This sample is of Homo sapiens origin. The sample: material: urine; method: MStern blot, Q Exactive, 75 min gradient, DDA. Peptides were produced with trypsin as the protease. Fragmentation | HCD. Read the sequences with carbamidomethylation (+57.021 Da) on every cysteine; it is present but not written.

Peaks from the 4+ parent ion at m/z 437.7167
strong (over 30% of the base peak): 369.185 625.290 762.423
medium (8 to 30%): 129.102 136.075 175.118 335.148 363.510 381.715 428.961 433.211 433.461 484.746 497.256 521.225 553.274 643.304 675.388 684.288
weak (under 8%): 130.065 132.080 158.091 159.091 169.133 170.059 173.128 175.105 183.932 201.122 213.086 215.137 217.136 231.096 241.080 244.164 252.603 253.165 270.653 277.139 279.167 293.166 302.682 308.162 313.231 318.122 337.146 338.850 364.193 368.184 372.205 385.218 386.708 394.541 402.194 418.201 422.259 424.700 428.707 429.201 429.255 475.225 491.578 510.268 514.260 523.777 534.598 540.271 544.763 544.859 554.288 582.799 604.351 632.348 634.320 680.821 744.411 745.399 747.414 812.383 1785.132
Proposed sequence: EELRDHRKYWCR (0.99)
Formula: C75H114N26O21S
Monoisotopic mass: 1746.8373 Da
Matched intensity: 62%
Backbone bonds with an ion: 9 of 11
Protein: CMRF35-like molecule 9 (CD300LG, Q6UXG3)
Location: 41-52
Organism: Homo sapiens
Precursor neutral mass: 1746.838 Da
Peak identities: 369.185 -> y7³⁺; 625.290 -> b5-H2O; 553.274 -> y7²⁺; 335.148 -> y2; 521.225 -> y3; 643.304 -> b5; 175.118 -> y1; 484.746 -> y6²⁺; 433.211 -> precursor-H2O⁴⁺; 433.461 -> precursor-NH3⁴⁺; 684.288 -> y4; 497.256 -> y10³⁺; 136.075 -> immonium Y; 385.218 -> internal LRD; 514.260 -> internal ELRD; 318.122 -> y2-NH3; 812.383 -> y5; 159.091 -> immonium W; 540.271 -> y11³⁺; 510.268 -> b4-H2O; 422.259 -> internal HRK; 523.777 -> b8-H2O²⁺; 241.080 -> b2-H2O; 544.763 -> y7-NH3²⁺; 158.091 -> y1-NH3; 231.096 -> a2; 252.603 -> y3-NH3²⁺